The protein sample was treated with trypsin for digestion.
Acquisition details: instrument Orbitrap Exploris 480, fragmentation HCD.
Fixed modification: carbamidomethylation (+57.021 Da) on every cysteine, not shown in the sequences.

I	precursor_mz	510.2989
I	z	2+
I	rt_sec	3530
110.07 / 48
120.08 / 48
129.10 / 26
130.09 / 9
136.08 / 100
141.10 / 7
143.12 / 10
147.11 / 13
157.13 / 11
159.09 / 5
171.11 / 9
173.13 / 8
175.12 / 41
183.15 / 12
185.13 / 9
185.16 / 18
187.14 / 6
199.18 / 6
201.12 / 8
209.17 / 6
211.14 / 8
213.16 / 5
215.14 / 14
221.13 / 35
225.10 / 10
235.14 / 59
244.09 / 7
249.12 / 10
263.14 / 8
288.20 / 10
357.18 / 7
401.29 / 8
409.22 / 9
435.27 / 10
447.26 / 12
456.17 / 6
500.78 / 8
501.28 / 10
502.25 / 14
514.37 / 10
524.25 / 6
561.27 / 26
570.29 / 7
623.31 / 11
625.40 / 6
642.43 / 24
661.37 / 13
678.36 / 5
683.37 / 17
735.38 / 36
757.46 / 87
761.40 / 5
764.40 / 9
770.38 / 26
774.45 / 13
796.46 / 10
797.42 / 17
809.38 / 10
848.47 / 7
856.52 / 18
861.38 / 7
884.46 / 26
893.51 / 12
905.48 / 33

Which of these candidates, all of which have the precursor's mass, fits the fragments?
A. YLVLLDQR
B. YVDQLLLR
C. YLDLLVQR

It is B, YVDQLLLR. Matched b and y ions by option: 2 for A, 8 for B and 2 for C.

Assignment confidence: 99%
Peak annotations:
y1	175.12
y2	288.20
y3	401.29
y4	514.37
y5	642.43
y6	757.46
y7	856.52
b2	263.14
y5-NH3	625.40
a2	235.14
DQL internal	357.18
immonium Y	136.08